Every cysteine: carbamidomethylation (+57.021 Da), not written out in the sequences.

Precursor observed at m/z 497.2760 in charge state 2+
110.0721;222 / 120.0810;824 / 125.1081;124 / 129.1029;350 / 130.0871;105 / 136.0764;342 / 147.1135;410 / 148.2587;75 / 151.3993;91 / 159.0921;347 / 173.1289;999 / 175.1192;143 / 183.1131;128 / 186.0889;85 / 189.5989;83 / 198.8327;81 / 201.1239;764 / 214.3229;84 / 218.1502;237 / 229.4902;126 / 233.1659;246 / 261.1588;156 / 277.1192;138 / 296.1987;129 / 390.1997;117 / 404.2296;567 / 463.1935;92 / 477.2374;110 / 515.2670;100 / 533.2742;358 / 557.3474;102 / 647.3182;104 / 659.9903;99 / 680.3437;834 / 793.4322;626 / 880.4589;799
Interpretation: LSLFEWAK
Estimated probability: 99%
PTMs: none | Calculated mass: 992.5331 Da | Share of listed intensity explained: 81% | Backbone bonds with an ion: 7 of 7 | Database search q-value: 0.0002 | Residues whose order the peaks leave open: none
Identified fragments:
110.0721;222 ? / 120.0810;824 imm. F / 125.1081;124 ? / 129.1029;350 y1-H2O / 130.0871;105 y1-NH3 / 136.0764;342 ? / 147.1135;410 y1 / 148.2587;75 ? / 151.3993;91 ? / 159.0921;347 imm. W / 173.1289;999 a2 / 175.1192;143 ? / 183.1131;128 b2-H2O / 186.0889;85 ? / 189.5989;83 ? / 198.8327;81 ? / 201.1239;764 b2 / 214.3229;84 ? / 218.1502;237 y2 / 229.4902;126 ? / 233.1659;246 int. LF-CO / 261.1588;156 int. LF / 277.1192;138 int. FE / 296.1987;129 b3-H2O / 390.1997;117 ? / 404.2296;567 y3 / 463.1935;92 ? / 477.2374;110 int. SLFE / 515.2670;100 y4-H2O / 533.2742;358 y4 / 557.3474;102 ? / 647.3182;104 ? / 659.9903;99 ? / 680.3437;834 y5 / 793.4322;626 y6 / 880.4589;799 y7

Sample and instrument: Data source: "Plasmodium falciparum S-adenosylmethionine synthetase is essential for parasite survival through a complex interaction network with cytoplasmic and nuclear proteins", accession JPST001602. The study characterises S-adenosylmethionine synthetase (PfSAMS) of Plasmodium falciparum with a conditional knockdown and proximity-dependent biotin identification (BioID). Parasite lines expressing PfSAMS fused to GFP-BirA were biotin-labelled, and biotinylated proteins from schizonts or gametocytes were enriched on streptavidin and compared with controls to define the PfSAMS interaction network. The peptides result from digestion with trypsin. Fragmentation type: HCD.